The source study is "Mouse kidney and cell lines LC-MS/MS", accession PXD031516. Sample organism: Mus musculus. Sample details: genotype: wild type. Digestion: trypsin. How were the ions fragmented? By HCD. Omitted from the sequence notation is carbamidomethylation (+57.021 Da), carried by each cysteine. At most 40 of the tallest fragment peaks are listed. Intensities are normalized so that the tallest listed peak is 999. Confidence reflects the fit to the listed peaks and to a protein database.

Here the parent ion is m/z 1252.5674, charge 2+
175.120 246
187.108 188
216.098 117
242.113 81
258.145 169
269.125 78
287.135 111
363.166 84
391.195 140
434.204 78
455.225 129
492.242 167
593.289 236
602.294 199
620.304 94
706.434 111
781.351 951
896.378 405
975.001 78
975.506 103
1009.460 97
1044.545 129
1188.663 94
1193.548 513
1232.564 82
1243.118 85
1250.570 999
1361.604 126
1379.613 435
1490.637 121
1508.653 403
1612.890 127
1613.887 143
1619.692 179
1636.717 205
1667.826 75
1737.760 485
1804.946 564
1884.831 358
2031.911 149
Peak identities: 175.120 y_1; 391.195 y_3; 492.242 y_4; 593.289 y_5; 781.351 y_7; 896.378 y_8; 1009.460 y_9; 1193.548 y_11; 1250.570 y_12; 1379.613 y_13; 1508.653 y_14; 1636.717 y_15; 1737.760 y_16; 1884.831 y_17; 2031.911 y_18; 187.108 b_2; 258.145 b_3; 620.304 b_6; 287.135 y_2-NH3; 1232.564 y_12-H2O; 1361.604 y_13-H2O; 1490.637 y_14-H2O; 1619.692 y_15-NH3; 455.225 b_5-H2O; 602.294 b_6-H2O; 216.098 internal SQ; 242.113 internal GPS; 363.166 internal SQF; 434.204 internal ASQF
Sequences that fit:
1) SVASQFFTQEEGPSIDGMTTSER, probability 99%
Mods: none
Chemical formula: C105H162N28O41S
Theoretical neutral mass: 2503.1173 Da
Intensity explained: 83%
Cleavages seen: 17 of 22
Protein match: Symplekin (Sympk, Q80X82)
Species: Mus musculus
Measured neutral mass: 2503.120 Da
Order not fixed by the main ion series: S1-V2, S4-Q5, P13-S14, G17-M18, S21-E22